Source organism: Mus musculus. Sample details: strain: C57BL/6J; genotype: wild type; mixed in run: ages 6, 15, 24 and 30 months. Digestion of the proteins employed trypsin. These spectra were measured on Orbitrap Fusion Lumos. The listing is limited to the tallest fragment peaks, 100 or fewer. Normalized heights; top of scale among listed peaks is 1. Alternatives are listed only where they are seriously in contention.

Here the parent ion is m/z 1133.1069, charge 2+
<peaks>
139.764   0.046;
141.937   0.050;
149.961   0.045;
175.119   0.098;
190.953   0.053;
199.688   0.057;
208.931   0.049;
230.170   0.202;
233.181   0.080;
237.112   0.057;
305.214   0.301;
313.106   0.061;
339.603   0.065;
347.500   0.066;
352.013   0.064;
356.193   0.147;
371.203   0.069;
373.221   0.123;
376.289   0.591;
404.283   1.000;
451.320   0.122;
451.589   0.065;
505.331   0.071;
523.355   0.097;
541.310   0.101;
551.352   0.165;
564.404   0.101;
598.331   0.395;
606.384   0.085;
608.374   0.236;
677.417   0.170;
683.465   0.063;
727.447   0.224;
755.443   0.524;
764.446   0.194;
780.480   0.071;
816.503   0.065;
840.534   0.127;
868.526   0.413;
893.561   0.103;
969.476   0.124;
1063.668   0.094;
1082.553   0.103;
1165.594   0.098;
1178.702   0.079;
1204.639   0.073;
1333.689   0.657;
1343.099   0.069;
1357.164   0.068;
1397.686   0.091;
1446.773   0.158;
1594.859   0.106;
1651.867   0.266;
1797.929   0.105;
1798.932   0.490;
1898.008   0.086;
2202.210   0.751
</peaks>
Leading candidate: [+304.2071]-VFGFLPAM[+15.9949]IGGQEGPAPTR
Certainty: high
PTMs: a TMTpro tag on the N-terminus and oxidation on M8
Chemical formula: C97[13C]7H162N24[15N]2O28S
Monoisotopic mass: 2264.1948 Da
Precursor mass error: +2.0 ppm
Explained intensity: 59%
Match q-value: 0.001
Protein: Unconventional myosin-VIIb (Myo7b, Q99MZ6)
Protein's organism: Mus musculus
Peak assignments:
- y1 +R, 175.119
- y3 +PT, 373.221
- y5 +PA, 541.310
- y6 +G, 598.331
- y10, 969.476
- y11 +I, 1082.553
- y14 +PAM[+15.9949], 1397.686
- b1 +[+304.2071]-V, 404.283
- b2 +F, 551.352
- b3 +G, 608.374
- b4 +F, 755.443
- b5 +L, 868.526
- y3-NH3, 356.193
- y12-CH4SO, 1165.594
- y14-CH4SO, 1333.689
- y15-CH4SO, 1446.773
- y18-CH4SO, 1797.929
- a1, 376.289
- a2, 523.355
- a4, 727.447
- a5, 840.534
- whole tag, 305.214